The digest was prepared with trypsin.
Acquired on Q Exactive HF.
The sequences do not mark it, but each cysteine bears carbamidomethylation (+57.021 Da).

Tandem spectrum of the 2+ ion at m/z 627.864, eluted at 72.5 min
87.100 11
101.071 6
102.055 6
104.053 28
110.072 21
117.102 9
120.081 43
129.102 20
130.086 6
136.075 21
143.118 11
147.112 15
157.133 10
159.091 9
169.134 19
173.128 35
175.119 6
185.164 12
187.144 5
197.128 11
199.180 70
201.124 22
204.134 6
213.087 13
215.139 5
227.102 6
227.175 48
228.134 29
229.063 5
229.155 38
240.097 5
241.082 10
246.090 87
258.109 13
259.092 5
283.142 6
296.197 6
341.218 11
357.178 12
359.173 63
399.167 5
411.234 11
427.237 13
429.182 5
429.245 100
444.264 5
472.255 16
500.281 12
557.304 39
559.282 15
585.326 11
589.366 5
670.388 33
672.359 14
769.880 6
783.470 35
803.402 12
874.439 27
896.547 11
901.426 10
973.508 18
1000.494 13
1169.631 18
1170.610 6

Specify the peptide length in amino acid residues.
Length: 13 residues.

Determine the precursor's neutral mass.
A neutral mass of 1253.713 Da follows from (m/z − 1.00728) × 2.

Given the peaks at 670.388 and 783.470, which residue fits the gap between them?
Observed difference: 113.082. Matching residue: leucine or isoleucine (L/I). Residue mass: 113.084.

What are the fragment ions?
  147.112 y1
  204.134 y2
  429.245 y5
  500.281 y6
  557.304 y7
  670.388 y8
  783.470 y9
  896.547 y10
  246.090 b2
  359.173 b3
  472.255 b4
  129.102 y1-H2O
  130.086 y1-NH3
  229.063 b2-NH3
  444.264 a4
  341.218 int(NLI)
  104.053 imm M

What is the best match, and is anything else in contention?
{"MNLILLGAPGAGK": "99%"}

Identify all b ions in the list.
b2, b3 and b4.

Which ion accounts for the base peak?
The m/z 429.245 peak is y5, meaning the last 5 residues (PGAGK), charge 1+.